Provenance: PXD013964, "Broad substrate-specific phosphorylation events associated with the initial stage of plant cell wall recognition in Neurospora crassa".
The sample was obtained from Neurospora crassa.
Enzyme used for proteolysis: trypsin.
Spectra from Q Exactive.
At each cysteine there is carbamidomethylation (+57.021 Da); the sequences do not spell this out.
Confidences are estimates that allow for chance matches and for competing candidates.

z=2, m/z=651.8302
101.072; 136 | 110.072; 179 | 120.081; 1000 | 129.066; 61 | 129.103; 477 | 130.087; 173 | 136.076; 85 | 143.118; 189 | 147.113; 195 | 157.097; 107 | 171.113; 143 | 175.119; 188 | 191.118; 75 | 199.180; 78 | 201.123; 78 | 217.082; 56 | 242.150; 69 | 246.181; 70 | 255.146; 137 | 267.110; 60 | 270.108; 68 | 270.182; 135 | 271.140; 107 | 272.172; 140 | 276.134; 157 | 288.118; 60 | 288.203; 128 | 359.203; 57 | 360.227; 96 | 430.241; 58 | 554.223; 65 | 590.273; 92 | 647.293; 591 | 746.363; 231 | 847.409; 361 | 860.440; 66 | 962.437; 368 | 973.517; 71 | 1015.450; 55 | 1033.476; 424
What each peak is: 175.119 (y1 +R); 272.172 (y2 +P); 359.203 (y3 +S); 430.241 (y4 +A); 590.273 (y5 +C); 647.293 (y6 +G); 746.363 (y7 +V); 847.409 (y8 +T); 962.437 (y9 +D); 1033.476 (y10 +A); 157.097 (b2 +VG); 270.182 (b3 +I); 255.146 (y2-NH3); 129.103 (a2); 143.118 (int(GI-CO)); 171.113 (int(GI)); 201.123 (int(TV)); 217.082 (int(DT)); 242.150 (int(GIA)); 270.108 (int(ADT-H2O)); 288.118 (int(ADT))
Best match: VGIADTVGCASPR [99%]
Modified residues: only the fixed ones; Calculated monoisotopic mass: 1301.6398 Da; Cleavages seen: 11 of 12; Protein: homocitrate synthase (lys-5, V5IKX8); Residues: 197-209; Species: Neurospora crassa